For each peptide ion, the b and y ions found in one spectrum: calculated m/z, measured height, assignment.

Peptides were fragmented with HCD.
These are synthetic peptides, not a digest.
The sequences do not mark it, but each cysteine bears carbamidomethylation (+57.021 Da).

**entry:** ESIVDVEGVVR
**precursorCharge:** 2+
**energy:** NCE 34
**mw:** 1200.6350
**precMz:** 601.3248
"mz","Intensity","Annotation"
"175.119","0.82","y1"
"217.082","0.16","b2"
"330.166","0.13","b3"
"430.277","0.24","y4"
"559.320","0.32","y5"
"658.388","0.37","y6"
"773.415","1.00","y7"
"872.484","0.80","y8"
"985.568","0.15","y9"
$$$$

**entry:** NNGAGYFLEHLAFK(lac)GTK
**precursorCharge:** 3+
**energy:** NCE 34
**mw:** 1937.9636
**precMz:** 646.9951
"mz","Intensity","Annotation"
"147.113","0.27","y1"
"229.093","0.57","b2"
"248.160","0.15","y2"
"286.115","0.30","b3"
"305.182","0.45","y3"
"357.152","0.03","b4"
"487.277","0.43","y8(2+)"
"505.298","0.34","y4"
"551.798","0.13","y9(2+)"
"608.340","0.27","y10(2+)"
"652.366","0.43","y5"
"681.874","0.66","y11(2+)"
"723.404","1.00","y6"
"763.406","0.14","y12(2+)"
"791.917","0.64","y13(2+)"
"827.435","0.12","y14(2+)"
"836.488","0.80","y7"
"837.389","0.08","b8"
"855.946","0.28","y15(2+)"
"912.968","0.07","y16(2+)"
"973.547","0.83","y8"
"1102.589","0.60","y9"
"1215.673","0.36","y10"
"1362.742","0.21","y11"
"1582.826","0.04","y13"
$$$$

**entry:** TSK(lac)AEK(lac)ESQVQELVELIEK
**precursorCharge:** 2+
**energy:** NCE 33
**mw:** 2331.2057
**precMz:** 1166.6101
"mz","Intensity","Annotation"
"147.113","0.35","y1"
"276.155","0.54","y2"
"389.203","0.46","b3"
"389.239","0.74","y3"
"460.240","0.39","b4"
"502.324","0.75","y4"
"631.366","0.51","y5"
"843.519","0.41","y7"
"972.561","0.58","y8"
"1100.620","0.56","y9"
"1199.688","0.52","y10"
"1414.779","1.00","y12"
"1872.980","0.46","y15"
$$$$

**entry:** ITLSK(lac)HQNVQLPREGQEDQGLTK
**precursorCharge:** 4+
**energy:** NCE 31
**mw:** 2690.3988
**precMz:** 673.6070
"mz","Intensity","Annotation"
"147.113","0.17","y1"
"215.139","0.54","b2"
"248.160","0.39","y2"
"361.245","0.05","y3"
"418.266","0.07","y4"
"546.325","0.21","y5"
"611.333","0.07","b10(2+)"
"630.813","0.17","y11(2+)"
"667.875","0.01","b11(2+)"
"679.339","0.19","y12(2+)"
"693.019","0.13","y18(3+)"
"735.881","0.14","y13(2+)"
"759.724","0.12","y19(3+)"
"788.735","0.60","y20(3+)"
"790.394","0.02","y7"
"799.910","0.18","y14(2+)"
"826.430","0.45","y21(3+)"
"849.444","0.04","y15(2+)"
"860.112","1.00","y22(3+)"
"906.466","0.05","y16(2+)"
"918.453","0.02","y8"
"970.495","0.02","y17(2+)"
"994.532","0.03","b8"
"1039.025","0.05","y18(2+)"
"1104.517","0.03","y10"
"1182.599","0.01","y20(2+)"
"1221.659","0.03","b10"
"1697.882","0.03","y15"
$$$$

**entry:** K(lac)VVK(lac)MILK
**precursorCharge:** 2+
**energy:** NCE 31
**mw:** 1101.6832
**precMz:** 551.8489
"mz","Intensity","Annotation"
"147.113","1.00","y1"
"260.197","0.07","y2"
"300.192","0.19","b2"
"365.712","0.01","b5(2+)"
"373.281","0.05","y3"
"399.260","0.04","b3"
"402.257","0.01","y6(2+)"
"422.254","0.01","b6(2+)"
"504.321","0.02","y4"
"704.438","0.07","y5"
"730.417","0.06","b5"
"803.506","0.24","y6"
"843.501","0.01","b6"
"902.574","0.11","y7"
$$$$

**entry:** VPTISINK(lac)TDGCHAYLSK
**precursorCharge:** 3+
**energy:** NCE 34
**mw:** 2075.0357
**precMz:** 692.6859
"mz","Intensity","Annotation"
"147.113","0.42","y1"
"197.128","0.52","b2"
"234.145","1.00","y2"
"298.176","0.41","b3"
"347.229","0.44","y3"
"359.698","0.12","y6(2+)"
"411.260","0.08","b4"
"463.271","0.03","b8(2+)"
"468.224","0.03","y8(2+)"
"498.292","0.07","b5"
"510.292","0.47","y4"
"581.329","0.39","y5"
"718.388","0.32","y6"
"725.419","0.04","b7"
"935.440","0.12","y8"
"1141.610","0.02","b10"
$$$$